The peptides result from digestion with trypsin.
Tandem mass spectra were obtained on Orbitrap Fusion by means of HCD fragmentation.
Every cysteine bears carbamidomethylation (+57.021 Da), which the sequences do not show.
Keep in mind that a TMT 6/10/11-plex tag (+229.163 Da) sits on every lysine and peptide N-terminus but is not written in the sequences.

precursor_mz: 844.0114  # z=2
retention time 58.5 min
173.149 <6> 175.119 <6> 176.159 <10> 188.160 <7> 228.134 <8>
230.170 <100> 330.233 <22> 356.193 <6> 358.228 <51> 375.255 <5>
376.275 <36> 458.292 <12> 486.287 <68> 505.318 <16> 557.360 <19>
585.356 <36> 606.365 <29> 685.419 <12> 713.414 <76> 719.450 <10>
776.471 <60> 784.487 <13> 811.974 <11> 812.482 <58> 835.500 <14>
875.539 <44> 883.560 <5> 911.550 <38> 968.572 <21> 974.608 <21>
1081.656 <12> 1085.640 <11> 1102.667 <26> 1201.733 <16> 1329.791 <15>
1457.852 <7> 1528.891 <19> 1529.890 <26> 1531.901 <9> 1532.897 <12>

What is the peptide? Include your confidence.
QQVQVVGLTEK
Estimated confidence: 0.99

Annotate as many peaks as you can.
{"whole tag": 230.170, "b4": 713.414, "b2": 486.287, "y5": 776.471, "b5": 812.482, "b1": 358.228, "y6": 875.539, "b6": 911.550, "y1": 376.275, "b3": 585.356, "y3": 606.365, "y8": 1102.667, "a1": 330.233, "b7": 968.572, "y7": 974.608, "a3": 557.360, "y2": 505.318, "y9": 1201.733, "y10": 1329.791, "precursor-NH3(2+)": 835.500, "a5": 784.487, "b8": 1081.656, "a2": 458.292, "a4": 685.419, "y8-NH3": 1085.640, "y4": 719.450, "QV internal": 228.134, "QVQ internal": 356.193, "a6": 883.560}

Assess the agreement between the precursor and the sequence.
Theoretical m/z = 844.0114, thus error = 0.0 ppm.